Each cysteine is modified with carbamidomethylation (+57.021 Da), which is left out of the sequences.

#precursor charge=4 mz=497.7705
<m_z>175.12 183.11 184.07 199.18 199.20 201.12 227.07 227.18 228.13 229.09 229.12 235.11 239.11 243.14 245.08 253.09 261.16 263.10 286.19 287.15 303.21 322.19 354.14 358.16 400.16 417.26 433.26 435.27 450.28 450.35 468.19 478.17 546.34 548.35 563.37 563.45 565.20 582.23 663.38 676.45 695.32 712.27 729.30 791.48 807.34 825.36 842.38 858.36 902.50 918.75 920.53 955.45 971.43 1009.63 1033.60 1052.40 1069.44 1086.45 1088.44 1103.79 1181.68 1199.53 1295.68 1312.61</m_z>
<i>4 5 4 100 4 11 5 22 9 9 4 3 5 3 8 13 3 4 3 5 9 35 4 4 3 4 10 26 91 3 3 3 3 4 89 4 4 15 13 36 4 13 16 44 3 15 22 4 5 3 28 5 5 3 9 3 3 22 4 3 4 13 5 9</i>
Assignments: 303.21 y2 | 450.28 y3 | 563.37 y4 | 676.45 y5 | 791.48 y6 | 920.53 y7 | 1033.60 y8 | 227.18 b2 | 1312.61 b11 | 286.19 y2-NH3 | 433.26 y3-NH3 | 546.34 y4-NH3 | 902.50 y7-H2O | 199.18 a2 | 201.12 int(DL-CO) | 227.07 int(ED-H2O) | 228.13 int(LN) | 229.09 int(NN) | 229.12 int(DL) | 235.11 int(DF-CO) | 239.11 int(TH) | 243.14 int(LE) | 245.08 int(ED) | 253.09 int(HD) | 261.16 int(FL) | 263.10 int(DF) | 354.14 int(THD) | 358.16 int(LED) | 400.16 int(HDF) | 417.26 int(IFR) | 468.19 int(NTHD)
Rank 1: LLNNTHDFLEDLIFRK
ID confidence: 99%
Runners-up: none in contention
Modified residues: none | Chemical formula: C91H142N24O26 | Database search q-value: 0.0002 | Neutral mass: 1987.053 Da

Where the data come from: Recorded for this sample: organism: Helicobacter pylori. Proteolysis: trypsin.